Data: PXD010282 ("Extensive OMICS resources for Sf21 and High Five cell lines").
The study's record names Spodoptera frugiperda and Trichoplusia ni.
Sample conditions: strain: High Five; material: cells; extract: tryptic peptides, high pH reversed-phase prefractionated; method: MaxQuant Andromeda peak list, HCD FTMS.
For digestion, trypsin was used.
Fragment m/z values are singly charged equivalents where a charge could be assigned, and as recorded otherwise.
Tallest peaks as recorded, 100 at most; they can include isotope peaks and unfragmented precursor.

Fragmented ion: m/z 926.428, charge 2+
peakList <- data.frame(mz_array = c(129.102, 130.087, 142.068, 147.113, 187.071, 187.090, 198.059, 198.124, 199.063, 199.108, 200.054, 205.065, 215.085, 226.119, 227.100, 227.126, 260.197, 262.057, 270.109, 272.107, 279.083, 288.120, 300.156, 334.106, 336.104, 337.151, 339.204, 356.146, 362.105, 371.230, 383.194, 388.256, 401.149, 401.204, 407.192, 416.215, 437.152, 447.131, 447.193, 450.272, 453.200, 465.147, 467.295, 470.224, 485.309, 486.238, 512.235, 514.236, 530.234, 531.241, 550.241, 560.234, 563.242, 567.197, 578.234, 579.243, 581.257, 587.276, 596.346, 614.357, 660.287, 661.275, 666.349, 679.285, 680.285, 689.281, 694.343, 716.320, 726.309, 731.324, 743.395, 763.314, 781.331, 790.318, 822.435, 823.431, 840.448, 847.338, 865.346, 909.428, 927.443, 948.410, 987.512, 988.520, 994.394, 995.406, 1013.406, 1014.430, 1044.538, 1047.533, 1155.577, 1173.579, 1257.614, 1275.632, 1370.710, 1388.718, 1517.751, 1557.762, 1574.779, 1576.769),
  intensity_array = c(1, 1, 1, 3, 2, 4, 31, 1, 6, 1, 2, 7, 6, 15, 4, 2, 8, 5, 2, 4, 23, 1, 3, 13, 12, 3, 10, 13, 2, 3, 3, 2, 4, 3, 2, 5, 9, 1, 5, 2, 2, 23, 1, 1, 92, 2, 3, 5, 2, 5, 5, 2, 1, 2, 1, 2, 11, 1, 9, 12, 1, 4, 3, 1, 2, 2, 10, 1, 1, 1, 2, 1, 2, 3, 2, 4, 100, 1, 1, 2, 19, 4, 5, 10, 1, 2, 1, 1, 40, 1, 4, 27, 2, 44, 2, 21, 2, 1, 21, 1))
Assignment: MM[+15.9949]GELTEGFPEEPQIK (confidence 0.60) / M[+15.9949]MGELTEGFPEEPQIK (confidence 0.40)
Protein: Phosphotriesterase-related protein (LOC113498045, A0A7E5VZM3)
Location: 148-163
Neutral mass: 1850.841 Da
Peak assignments, assuming the first:
840.448: y7
485.309: y4
1044.538: y9
1173.579: y10
465.147: b4
279.083: b2
226.119: PQ internal
356.146: PEE internal
334.106: M[+15.9949]GE internal
614.357: y5
336.104: b3
581.257: PEEPQ internal
339.204: PQI internal
694.343: PEEPQI internal
437.152: a4
596.346: y5-H2O
260.197: y2
205.065: M[+15.9949]G internal
215.085: b2-CH4SO
987.512: y8
447.193: M[+15.9949]GEL internal
514.236: b5-CH4SO
550.241: a5
1155.577: y10-H2O
661.275: b6-H2O
272.107: b3-CH4SO
948.410: b9-CH4SO
401.149: b4-CH4SO
147.113: y1
790.318: b7-H2O
300.156: GEL internal
401.204: GELT internal
371.230: y3-NH3
743.395: y6
1257.614: y11-NH3
822.435: y7-H2O
187.071: GE internal
270.109: TEG-H2O internal
453.200: PEEP internal
388.256: y3
847.338: b8-H2O
578.234: b5
129.102: y1-H2O
467.295: y4-H2O
865.346: b8
994.394: b9-H2O
130.087: y1-NH3
679.285: b6
288.120: TEG internal
198.124: PQ-CO internal